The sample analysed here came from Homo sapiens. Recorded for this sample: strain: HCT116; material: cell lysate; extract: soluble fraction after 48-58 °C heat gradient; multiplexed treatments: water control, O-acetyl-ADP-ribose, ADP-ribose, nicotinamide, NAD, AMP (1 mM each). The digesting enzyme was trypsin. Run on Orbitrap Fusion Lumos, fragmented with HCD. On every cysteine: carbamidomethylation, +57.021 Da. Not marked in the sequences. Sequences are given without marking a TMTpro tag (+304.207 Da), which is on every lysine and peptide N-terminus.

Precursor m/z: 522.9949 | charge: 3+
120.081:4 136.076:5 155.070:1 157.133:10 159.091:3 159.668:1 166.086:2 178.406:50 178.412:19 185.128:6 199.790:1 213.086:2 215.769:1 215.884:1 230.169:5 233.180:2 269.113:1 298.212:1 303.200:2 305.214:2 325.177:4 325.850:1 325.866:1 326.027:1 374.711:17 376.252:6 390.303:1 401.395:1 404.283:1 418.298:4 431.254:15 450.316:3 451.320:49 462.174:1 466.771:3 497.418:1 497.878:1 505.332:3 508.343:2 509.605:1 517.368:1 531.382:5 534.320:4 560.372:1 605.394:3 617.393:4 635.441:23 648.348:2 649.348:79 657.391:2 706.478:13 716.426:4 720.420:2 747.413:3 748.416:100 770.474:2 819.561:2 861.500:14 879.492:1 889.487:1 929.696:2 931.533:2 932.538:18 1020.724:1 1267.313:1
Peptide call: ASADVLALAK, probability 0.99
Calculated mass: 1565.9638 Da | Mass error: -0.6 ppm | Share of listed intensity explained: 63% | Bonds covered: 7 of 9 | Observed mass: 1565.963 Da | Termini: one end was not made by the enzyme | Order not shown by the fragments: S2-A3, L8-A9
Peaks accounted for: b5 = 748.42, b4 = 649.35, y1 = 451.32, y3 = 635.44, b7 = 932.54, b6 = 861.50, y4 = 706.48, internal-LA-CO = 157.13, b1 = 376.25, internal-LA = 185.13, b3 = 534.32, y2-NH3 = 505.33, a5 = 720.42, cleaved tag = 305.21, y5 = 819.56, internal-LAL = 298.21